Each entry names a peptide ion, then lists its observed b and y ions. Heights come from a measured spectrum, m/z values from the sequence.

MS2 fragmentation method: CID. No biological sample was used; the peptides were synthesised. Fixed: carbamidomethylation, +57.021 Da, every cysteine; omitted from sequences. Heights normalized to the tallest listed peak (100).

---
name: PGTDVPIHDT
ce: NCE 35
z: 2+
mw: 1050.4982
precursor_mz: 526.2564
mzs: [155.0815, 235.0925, 256.1292, 371.1561, 372.1514, 398.6954, 409.2138, 449.2193, 466.7273, 470.2245, 477.7300, 485.2354, 567.2773, 582.2882, 680.3614, 681.3566, 796.3835, 817.4203, 897.4312, 932.4472, 954.4527]
intensities: [2, 2, 6, 34, 26, 1, 26, 2, 66, 51, 4, 4, 2, 100, 16, 40, 7, 8, 9, 2, 9]
ion: ["b2", "y2", "b3", "b4", "y3", "y7++", "b8++", "y8++", "b9++", "b5", "y9++", "y4", "b6", "y5", "b7", "y6", "y7", "b8", "y8", "b9", "y9"]

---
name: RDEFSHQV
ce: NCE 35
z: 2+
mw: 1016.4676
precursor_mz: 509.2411
mzs: [246.1448, 272.1353, 383.2037, 386.6723, 401.1779, 450.7016, 470.2358, 548.2463, 617.3042, 635.2784, 746.3468, 772.3373]
intensities: [7, 3, 4, 10, 4, 100, 2, 4, 4, 7, 2, 41]
ion: ["y2", "b2", "y3", "b6++", "b3", "b7++", "y4", "b4", "y5", "b5", "y6", "b6"]

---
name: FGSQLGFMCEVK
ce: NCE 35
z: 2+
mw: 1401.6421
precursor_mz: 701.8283
mzs: [246.1812, 292.1292, 375.2238, 420.1878, 533.2719, 535.2545, 556.2674, 590.2933, 599.7834, 628.2941, 666.2949, 737.3617, 813.3633, 868.4022, 870.3848, 983.4689, 1028.4329, 1111.5275, 1157.4755, 1198.5594, 1255.5809, 1256.5438]
intensities: [3, 2, 3, 5, 17, 14, 3, 10, 4, 2, 23, 4, 17, 4, 100, 29, 2, 4, 4, 1, 2, 9]
ion: ["y2", "b3", "y3", "b4", "b5", "y4", "y9++", "b6", "y10++", "y11++", "y5", "b7", "y6", "b8", "y7", "y8", "b9", "y9", "b10", "y10", "y11", "b11"]

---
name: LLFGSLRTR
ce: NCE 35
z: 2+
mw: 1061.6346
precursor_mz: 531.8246
mzs: [175.1190, 227.1754, 273.1795, 276.1666, 316.6956, 345.2063, 374.2438, 418.7405, 431.2653, 432.2677, 444.7687, 475.2825, 518.2973, 545.3518, 631.3813, 632.3839, 689.4053, 787.4825, 836.4737, 888.5302, 949.5578]
intensities: [14, 30, 3, 12, 3, 11, 3, 100, 5, 8, 3, 33, 3, 6, 2, 9, 28, 16, 42, 19, 1]
ion: ["y1", "b2", "y4++", "y2", "y5++", "y6++", "b3", "y7++", "b4", "y3", "b8++", "y8++", "b5", "y4", "b6", "y5", "y6", "b7", "y7", "b8", "y8"]

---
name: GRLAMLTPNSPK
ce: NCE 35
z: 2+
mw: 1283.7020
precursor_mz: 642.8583
mzs: [214.1299, 244.1656, 321.6914, 322.1741, 327.2139, 331.1976, 372.2153, 378.7162, 398.2510, 420.7416, 444.2364, 445.2405, 477.7631, 479.7549, 521.2791, 529.2915, 536.2970, 542.2933, 569.8055, 614.3475, 743.4233, 756.4250, 840.4760, 887.4655, 954.5189, 958.5026, 1041.5510, 1071.5867, 1138.6038]
intensities: [3, 26, 1, 1, 5, 17, 2, 2, 6, 2, 3, 8, 11, 12, 7, 48, 5, 59, 10, 100, 76, 11, 3, 9, 26, 10, 76, 15, 5]
ion: ["b2", "y2", "b6++", "y6++", "b3", "y3", "b7++", "y7++", "b4", "b8++", "y8++", "y4", "b9++", "y9++", "b10++", "b5", "y10++", "y5", "b11++", "y11++", "b7", "y7", "b8", "y8", "b9", "y9", "b10", "y10", "b11"]

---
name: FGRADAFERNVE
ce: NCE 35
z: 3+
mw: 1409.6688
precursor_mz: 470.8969
mzs: [148.0604, 259.1401, 309.6534, 323.6614, 383.1876, 397.1956, 432.2354, 447.7089, 490.2276, 517.2729, 525.7462, 547.2623, 582.7809, 618.2994, 632.3074, 646.3155, 765.3679, 793.3839]
intensities: [6, 2, 1, 1, 10, 6, 2, 4, 8, 5, 2, 2, 19, 12, 100, 11, 2, 3]
ion: ["y1", "y4++", "b6++", "y5++", "b7++", "y6++", "b4", "b8++", "y8++", "y4", "y9++", "b5", "b10++", "b6", "y11++", "y5", "b7", "y6"]